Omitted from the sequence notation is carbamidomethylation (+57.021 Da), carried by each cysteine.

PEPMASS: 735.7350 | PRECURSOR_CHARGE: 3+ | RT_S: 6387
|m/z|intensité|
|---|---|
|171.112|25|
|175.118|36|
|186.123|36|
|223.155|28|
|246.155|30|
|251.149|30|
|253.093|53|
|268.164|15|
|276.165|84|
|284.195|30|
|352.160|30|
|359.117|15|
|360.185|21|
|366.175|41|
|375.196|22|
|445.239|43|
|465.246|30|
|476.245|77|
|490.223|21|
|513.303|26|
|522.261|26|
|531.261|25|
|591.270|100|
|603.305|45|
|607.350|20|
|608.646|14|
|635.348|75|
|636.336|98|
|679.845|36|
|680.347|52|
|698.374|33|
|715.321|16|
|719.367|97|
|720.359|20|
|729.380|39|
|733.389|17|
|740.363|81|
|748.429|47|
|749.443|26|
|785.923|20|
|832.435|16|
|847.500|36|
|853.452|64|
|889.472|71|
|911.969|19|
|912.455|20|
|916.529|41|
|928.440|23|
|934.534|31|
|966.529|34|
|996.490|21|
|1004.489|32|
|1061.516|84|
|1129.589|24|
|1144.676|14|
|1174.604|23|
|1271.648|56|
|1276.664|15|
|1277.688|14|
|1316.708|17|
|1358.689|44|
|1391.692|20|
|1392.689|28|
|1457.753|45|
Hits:
  IGLVDHIVSPLGDGLKDAETR, probability 99%
PTMs: none; Calculated mass: 2204.1801 Da; Precursor mass error: +1.4 ppm; Source protein: enoyl-CoA hydratase (MEDL_21747, A0A8S3RDS9); Species: Mytilus edulis; Neutral mass: 2204.183 Da; Stretches of unproven order: I1-G2, D5-H6, G14-L15, A18-E19
Marked peaks:
| m/z | ion |
|---|---|
| 171.112 | b2 |
| 175.118 | y1 |
| 223.155 | internal-HI-CO |
| 251.149 | internal-HI |
| 253.093 | internal-DH |
| 268.164 | internal-PLG |
| 276.165 | y2 |
| 284.195 | b3 |
| 352.160 | internal-VDH |
| 360.185 | y6++ |
| 366.175 | internal-DHI |
| 445.239 | y8++ |
| 465.246 | internal-LVDH |
| 476.245 | y4 |
| 522.261 | y10-H2O++ |
| 531.261 | y10++ |
| 591.270 | y5 |
| 607.350 | a6 |
| 635.348 | b6 |
| 636.336 | y12++ |
| 679.845 | y13++ |
| 680.347 | y13++ iso1 |
| 719.367 | y6 |
| 729.380 | y14++ |
| 748.429 | b7 |
| 785.923 | y15++ |
| 847.500 | b8 |
| 889.472 | y8 |
| 911.969 | y17++ |
| 916.529 | b9-H2O |
| 934.534 | b9 |
| 1004.489 | y9 |
| 1061.516 | y10 |
| 1144.676 | b11 |
| 1174.604 | y11 |
| 1271.648 | y12 |
| 1316.708 | b13 |
| 1358.689 | y13 |
| 1457.753 | y14 |
Likely also present: NVKDENIDFYIIHLDEAR, charge 3, m/z 735.37; its peaks: y2 246.155, y3 375.196, y4 490.223, y5 603.305, y6 740.363, y7 853.452, y8 966.529, y9 1129.589, y10 1276.664, y11 1391.692

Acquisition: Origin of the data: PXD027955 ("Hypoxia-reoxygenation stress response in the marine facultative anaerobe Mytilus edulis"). Species of origin: Mytilus edulis. Sample details: material: digestive gland mitochondria; extract: phosphoprotein enrichment; treatment: normoxic control. Protein digestion was performed with trypsin. Acquisition was done on Q Exactive.